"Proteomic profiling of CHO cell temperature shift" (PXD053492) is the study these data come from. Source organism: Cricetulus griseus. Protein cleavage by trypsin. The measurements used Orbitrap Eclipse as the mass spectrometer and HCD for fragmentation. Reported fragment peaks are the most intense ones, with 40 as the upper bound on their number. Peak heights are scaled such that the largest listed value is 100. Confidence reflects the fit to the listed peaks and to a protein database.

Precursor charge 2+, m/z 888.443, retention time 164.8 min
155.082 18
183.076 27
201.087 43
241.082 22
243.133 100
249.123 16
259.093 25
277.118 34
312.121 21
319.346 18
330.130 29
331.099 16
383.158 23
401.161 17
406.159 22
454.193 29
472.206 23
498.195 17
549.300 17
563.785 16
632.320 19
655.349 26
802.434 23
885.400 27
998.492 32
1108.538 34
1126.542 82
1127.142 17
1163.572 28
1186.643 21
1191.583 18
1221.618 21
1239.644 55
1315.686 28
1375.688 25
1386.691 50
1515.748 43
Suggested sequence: EAEAAIYHLQLFEEL
Match probability: 99%
Alternatives: none found
PTMs: none
Chemical formula: C82H122N18O26
Calculated monoisotopic mass: 1774.8778 Da
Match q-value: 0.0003
Stretches of unproven order: E1-A2, Y7-H8, E14-L15
Ion assignments: 183.08 [b2-H2O], 201.09 [b2], 241.08 [int(EE-H2O)], 243.13 [y2-H2O], 249.12 [int(FE-CO)], 259.09 [int(EE)], 277.12 [int(FE)], 312.12 [b3-H2O], 330.13 [b3], 383.16 [b4-H2O], 401.16 [b4], 406.16 [int(FEE)], 454.19 [b5-H2O], 472.21 [b5], 563.79 [b10^2], 632.32 [y5-H2O], 885.40 [b8], 998.49 [b9], 1108.54 [b10-H2O], 1126.54 [b10], 1191.58 [y9], 1221.62 [b11-H2O], 1239.64 [b11], 1386.69 [b12], 1515.75 [b13]